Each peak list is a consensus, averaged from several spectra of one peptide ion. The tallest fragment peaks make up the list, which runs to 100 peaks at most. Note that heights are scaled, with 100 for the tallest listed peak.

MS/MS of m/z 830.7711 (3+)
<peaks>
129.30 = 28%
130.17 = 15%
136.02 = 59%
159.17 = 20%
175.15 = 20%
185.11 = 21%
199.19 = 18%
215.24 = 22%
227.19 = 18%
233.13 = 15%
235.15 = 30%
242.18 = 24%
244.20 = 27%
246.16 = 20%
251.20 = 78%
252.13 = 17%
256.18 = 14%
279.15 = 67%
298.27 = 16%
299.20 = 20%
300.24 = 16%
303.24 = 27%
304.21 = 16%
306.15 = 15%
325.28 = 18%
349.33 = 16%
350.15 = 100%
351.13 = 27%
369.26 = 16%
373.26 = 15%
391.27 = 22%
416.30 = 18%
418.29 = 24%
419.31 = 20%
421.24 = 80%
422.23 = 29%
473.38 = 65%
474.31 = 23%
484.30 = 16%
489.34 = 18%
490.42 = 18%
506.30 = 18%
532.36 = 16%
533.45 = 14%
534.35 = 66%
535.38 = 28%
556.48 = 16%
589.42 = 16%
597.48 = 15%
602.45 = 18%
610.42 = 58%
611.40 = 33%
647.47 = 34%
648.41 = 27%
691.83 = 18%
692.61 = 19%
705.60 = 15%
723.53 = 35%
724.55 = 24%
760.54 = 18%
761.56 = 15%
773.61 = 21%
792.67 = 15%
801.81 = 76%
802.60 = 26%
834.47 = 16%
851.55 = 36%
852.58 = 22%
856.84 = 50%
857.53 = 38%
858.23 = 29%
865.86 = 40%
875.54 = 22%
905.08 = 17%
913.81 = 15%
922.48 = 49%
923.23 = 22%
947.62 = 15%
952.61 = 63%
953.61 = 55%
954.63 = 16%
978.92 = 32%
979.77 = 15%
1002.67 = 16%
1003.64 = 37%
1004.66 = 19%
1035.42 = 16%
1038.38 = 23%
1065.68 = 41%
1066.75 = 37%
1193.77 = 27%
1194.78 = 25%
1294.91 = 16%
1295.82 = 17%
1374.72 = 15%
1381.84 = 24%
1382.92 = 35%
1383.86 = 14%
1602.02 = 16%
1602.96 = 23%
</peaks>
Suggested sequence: DYAALLLQGYSTQ(+0.98)LTQLHGLGAR [high]; DYAALLLQGYSTQLTQ(+0.98)LHGLGAR [very low]
Localization is not certain.
Mods: deamidation on Q13
Molecular formula: C111H176N30O35
Cleavages seen: 20 of 22
Residues whose order the peaks leave open: D1-Y2, T12-Q13
Fragment ions under the best match: [(136.02, "Imm-Y"), (175.15, "y1"), (246.16, "y2"), (251.20, "a2"), (279.15, "b2"), (303.24, "y3"), (350.15, "b3"), (351.13, "b3 13C"), (416.30, "y4"), (421.24, "b4"), (422.23, "b4 13C"), (473.38, "y5"), (474.31, "y5 13C"), (506.30, "a5"), (534.35, "b5"), (535.38, "b5 13C"), (610.42, "y6"), (647.47, "b6"), (691.83, "y13 2+"), (723.53, "y7"), (760.54, "b7"), (773.61, "y14 2+"), (801.81, "y15 2+"), (851.55, "y8"), (852.58, "y8 13C"), (865.86, "y16 2+"), (875.54, "b16-H2O 2+"), (922.48, "y17 2+"), (952.61, "y9"), (978.92, "y18 2+"), (1038.38, "b19 2+"), (1065.68, "y10"), (1295.82, "y12"), (1382.92, "y13"), (1383.86, "y13 13C"), (1602.96, "y15")]

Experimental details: Sample from Zea mays. Note that fragmentation was by HCD. Fragment tolerance: 0.5 m/z.